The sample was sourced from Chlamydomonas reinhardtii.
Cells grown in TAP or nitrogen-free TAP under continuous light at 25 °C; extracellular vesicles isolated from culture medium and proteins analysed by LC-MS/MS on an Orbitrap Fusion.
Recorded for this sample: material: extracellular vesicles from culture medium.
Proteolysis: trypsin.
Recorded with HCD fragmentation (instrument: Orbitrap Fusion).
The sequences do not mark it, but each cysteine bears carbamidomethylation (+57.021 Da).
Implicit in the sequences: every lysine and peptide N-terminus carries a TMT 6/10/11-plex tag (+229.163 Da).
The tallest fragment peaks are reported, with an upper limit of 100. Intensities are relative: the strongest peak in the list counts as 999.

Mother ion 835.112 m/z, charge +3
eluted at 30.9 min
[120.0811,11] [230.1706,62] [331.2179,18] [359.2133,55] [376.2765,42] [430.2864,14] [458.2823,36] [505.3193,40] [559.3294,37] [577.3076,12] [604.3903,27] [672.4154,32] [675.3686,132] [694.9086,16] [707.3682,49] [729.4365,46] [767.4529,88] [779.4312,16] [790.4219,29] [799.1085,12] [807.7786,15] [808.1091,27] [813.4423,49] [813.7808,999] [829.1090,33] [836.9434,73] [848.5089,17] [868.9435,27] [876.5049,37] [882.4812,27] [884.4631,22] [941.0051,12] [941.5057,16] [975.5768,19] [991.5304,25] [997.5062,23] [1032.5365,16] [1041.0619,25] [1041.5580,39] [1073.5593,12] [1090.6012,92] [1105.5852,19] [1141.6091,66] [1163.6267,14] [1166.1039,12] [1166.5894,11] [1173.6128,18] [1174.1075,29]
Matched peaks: [(120.0811, "Imm-F"), (230.1706, "tag ion"), (331.2179, "a1"), (359.2133, "b1"), (376.2765, "y1"), (430.2864, "a2"), (458.2823, "b2"), (505.3193, "y2"), (559.3294, "b3"), (577.3076, "y7++"), (604.3903, "y3"), (672.4154, "b4"), (675.3686, "y9-CH4SO++"), (707.3682, "y9++"), (729.4365, "b5"), (767.4529, "y4"), (813.7808, "precursor-CH4SO+++"), (829.1090, "precursor-H2O+++"), (848.5089, "a6"), (868.9435, "b13++"), (876.5049, "b6"), (882.4812, "y5"), (975.5768, "b7"), (997.5062, "y6"), (1090.6012, "b8")]
Best candidate: EVTLGFVDLM[+15.9949]RDDYVEK
How sure: 99%
Other candidates: nothing close
PTMs: oxidation on M10; Formula: C106[13C]8H181N23[15N]2O35S; Matched intensity: 77%; Bonds covered: 15 of 16; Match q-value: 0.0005; Stretches of unproven order: L9-M10